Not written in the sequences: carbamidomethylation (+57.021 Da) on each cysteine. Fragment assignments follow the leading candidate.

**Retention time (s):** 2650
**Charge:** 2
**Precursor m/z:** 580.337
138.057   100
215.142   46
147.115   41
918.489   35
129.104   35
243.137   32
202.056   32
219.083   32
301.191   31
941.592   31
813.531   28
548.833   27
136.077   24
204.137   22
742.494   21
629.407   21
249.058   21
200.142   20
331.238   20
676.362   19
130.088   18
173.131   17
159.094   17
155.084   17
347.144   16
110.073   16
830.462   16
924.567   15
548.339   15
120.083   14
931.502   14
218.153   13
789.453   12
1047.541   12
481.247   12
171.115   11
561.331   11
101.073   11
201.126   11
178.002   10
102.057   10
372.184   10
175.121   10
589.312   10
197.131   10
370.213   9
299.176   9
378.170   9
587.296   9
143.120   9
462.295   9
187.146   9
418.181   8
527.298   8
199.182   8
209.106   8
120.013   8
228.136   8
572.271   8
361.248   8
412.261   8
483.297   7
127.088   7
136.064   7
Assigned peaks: y1+ 147.115 | y2+ 218.153 | y3+ 331.238 | y6+ 629.407 | y7+ 742.494 | y8+ 813.531 | y9+ 941.592 | b2+ 219.083 | b3+ 347.144 | b4+ 418.181 | y1-H2O+ 129.104 | y1-NH3+ 130.088 | y2-H2O+ 200.142 | y2-NH3+ 201.126 | y9-NH3+ 924.567 | b2-CH4SO+ 155.084 | prec-CH4SO++ 548.339 | AIN internal 299.176 | AINA internal 370.213 | INAI internal 412.261 | imm Q 101.073
ID: AM(ox)QAINAILAK (firm, 99%)
Calculated mass: 1158.6431 Da
Explained intensity: 35%
Observed mass: 1158.659 Da
Order not shown by the fragments: A1-M2, N6-I8

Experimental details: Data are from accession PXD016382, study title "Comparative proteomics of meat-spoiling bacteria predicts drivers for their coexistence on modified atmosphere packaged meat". Sample details: material: bacterial cells; medium: meat simulation medium; time: exponential growth phase. Proteins were proteolysed with trypsin. Fragmentation was carried out by HCD, with Q Exactive HF-X as the instrument.